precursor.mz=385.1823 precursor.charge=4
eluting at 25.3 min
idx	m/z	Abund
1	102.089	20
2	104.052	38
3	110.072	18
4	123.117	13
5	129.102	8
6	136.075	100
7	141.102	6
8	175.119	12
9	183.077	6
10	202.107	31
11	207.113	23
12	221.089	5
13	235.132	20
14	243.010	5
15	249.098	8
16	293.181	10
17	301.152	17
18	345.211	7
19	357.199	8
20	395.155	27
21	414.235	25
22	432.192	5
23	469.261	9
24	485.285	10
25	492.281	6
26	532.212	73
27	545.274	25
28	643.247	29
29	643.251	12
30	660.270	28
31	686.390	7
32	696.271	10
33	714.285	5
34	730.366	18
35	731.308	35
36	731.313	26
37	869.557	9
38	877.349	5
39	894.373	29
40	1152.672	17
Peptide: KDIGMVYAQHC[+45.9877]AR - secure
Molecular formula: C64H104N20O18S3
Precursor mass error: +0.1 ppm
Bond coverage: 8 of 12
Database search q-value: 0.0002
Source protein: Vitellogenin (EOD39_12989, A0A662YPP2)
Location: 190-202
Stretches of unproven order: K1-G4, C11-A12
Peak identities: y1 (175.119), y3 (395.155), y4 (532.212), y5 (660.270), y6 (731.308), y7 (894.373), b4 (414.235), b5 (545.274), y5-17 (643.247), y6-17 (714.285), y7-17 (877.349), Imm-M (104.052), Imm-H (110.072), Imm-Y (136.075)

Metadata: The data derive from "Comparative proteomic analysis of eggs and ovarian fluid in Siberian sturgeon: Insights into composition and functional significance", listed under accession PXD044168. Species: Acipenser baerii. The proteins had been digested by trypsin. The instrument used was Orbitrap Exploris 480.